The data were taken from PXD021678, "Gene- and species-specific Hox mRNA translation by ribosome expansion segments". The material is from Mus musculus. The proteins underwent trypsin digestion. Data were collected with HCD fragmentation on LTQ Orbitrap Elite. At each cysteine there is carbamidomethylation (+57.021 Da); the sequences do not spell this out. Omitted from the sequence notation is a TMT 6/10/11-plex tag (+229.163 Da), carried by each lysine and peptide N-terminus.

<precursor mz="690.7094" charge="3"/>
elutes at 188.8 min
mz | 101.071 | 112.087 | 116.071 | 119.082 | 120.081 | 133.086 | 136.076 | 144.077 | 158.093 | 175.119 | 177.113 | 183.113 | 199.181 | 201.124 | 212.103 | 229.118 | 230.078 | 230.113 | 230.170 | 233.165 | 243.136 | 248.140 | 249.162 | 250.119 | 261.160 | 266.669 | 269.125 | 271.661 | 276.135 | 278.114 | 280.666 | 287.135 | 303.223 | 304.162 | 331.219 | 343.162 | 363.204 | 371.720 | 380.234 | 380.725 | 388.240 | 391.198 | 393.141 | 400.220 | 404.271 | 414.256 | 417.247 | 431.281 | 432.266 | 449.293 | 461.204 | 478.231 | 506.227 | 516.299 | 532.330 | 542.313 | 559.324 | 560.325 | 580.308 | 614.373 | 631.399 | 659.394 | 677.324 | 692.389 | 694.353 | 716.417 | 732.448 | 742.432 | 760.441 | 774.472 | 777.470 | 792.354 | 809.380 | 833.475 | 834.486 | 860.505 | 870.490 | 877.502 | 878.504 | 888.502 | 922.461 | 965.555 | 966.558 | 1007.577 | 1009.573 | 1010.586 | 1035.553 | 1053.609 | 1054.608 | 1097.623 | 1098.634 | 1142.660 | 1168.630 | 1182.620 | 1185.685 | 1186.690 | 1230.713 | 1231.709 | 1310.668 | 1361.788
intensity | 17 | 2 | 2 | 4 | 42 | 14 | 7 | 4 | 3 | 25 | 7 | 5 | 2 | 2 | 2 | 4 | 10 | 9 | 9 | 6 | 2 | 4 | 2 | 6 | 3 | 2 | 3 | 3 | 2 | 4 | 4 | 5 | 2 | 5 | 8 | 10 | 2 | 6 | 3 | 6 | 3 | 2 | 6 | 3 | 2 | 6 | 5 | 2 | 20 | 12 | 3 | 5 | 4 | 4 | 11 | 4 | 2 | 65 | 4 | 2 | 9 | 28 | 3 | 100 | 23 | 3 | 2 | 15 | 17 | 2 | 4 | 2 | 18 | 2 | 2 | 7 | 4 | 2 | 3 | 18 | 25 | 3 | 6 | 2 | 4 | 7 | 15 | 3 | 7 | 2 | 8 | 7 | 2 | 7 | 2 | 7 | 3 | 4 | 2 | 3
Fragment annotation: b3 = 560.325, immonium F = 120.081, b4 = 659.394, y1 = 175.119, y7 = 922.461, y5 = 694.353, b2 = 432.266, y6 = 809.380, b6 = 888.502, immonium Q = 101.071, b5 = 760.441, prec^2 = 1035.553, b5-18 = 742.432, a3 = 532.330, internal DN = 230.078, internal LDN = 343.162, internal TQ = 230.113, cleaved tag = 230.170, a4 = 631.399, b1 = 331.219, y9 = 1182.620, a6 = 860.505, immonium Y = 136.076, internal NY-28 = 250.119, internal FI-28 = 233.165, internal DNY = 393.141, b2-18 = 414.256, y2 = 304.162, y3 = 417.247, y2-17 = 287.135, internal VT-18 = 183.113, y4 = 580.308, internal NY = 278.114, internal QF-28 = 248.140, b6-18 = 870.490, internal LD = 229.118, internal LDNY = 506.227, b3-18 = 542.313, y5-17 = 677.324, y3-17 = 400.220, y1-17 = 158.093, internal FI = 261.160, internal TQ-18 = 212.103, y6-17 = 792.354, a2 = 404.271, immonium R-17 = 112.087, internal VT = 201.124, internal QF = 276.135, internal NYI = 391.198, internal IE = 243.136, a1 = 303.223, a5 = 732.448, y10 = 1310.668
Peptide matches:
1) TTQVTQFILDNYIER (confidence 0.99)
Chemical formula: C90[13C]4H149N22[15N]O29
Precursor mass error: +3.3 ppm
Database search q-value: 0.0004
Protein: ATP-dependent DNA/RNA helicase DHX36 (Dhx36, Q8VHK9)
Protein positions: 230-244
Species: Mus musculus
Precursor neutral mass: 2069.106 Da
Residues whose order the peaks leave open: F7-I8